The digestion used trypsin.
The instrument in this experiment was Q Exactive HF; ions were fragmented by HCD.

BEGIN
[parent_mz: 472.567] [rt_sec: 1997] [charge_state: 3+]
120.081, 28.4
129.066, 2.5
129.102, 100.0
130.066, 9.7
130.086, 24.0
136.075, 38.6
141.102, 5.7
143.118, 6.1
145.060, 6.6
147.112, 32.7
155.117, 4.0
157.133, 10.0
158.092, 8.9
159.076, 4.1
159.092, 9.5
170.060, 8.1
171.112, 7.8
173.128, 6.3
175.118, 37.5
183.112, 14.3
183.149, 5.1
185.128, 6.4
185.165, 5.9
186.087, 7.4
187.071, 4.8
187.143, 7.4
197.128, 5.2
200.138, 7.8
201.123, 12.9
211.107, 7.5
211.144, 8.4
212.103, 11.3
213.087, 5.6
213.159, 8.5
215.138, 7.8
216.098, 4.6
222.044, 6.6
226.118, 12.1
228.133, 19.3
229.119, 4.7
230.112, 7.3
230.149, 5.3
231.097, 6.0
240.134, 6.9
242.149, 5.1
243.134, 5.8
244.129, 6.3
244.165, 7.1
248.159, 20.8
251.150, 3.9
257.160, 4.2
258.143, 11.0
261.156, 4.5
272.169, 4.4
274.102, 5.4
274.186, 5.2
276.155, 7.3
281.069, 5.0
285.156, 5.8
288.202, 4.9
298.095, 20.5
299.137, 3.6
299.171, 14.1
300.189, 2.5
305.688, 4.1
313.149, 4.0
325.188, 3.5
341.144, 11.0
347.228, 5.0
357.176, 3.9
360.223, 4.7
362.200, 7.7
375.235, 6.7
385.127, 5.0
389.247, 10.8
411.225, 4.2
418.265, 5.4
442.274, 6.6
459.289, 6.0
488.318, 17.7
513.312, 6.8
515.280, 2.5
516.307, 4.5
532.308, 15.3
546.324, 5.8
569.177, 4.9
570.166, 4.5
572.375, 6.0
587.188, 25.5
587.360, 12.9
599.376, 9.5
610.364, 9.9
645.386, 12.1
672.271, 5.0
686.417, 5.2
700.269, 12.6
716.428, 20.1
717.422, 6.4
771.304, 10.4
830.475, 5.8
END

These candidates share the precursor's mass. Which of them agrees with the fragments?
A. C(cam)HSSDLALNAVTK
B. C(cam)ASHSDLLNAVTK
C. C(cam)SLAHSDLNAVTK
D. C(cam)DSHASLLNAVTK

Which one? A, C(cam)HSSDLALNAVTK.

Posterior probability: 99%
Marked peaks: y1 147.112, y2 248.159, y3 347.228, y4 418.265, y5 532.308, y6 645.386, y7 716.428, b2 298.095, b3 385.127, b5 587.188, b6 700.269, b7 771.304, y1-H2O 129.102, y1-NH3 130.086, y2-H2O 230.149, y4-NH3++ 201.123, y5-NH3 515.280, y5-NH3++ 258.143, b5-H2O 569.177, a6 672.271, internal NAV 285.156, internal ALN 299.171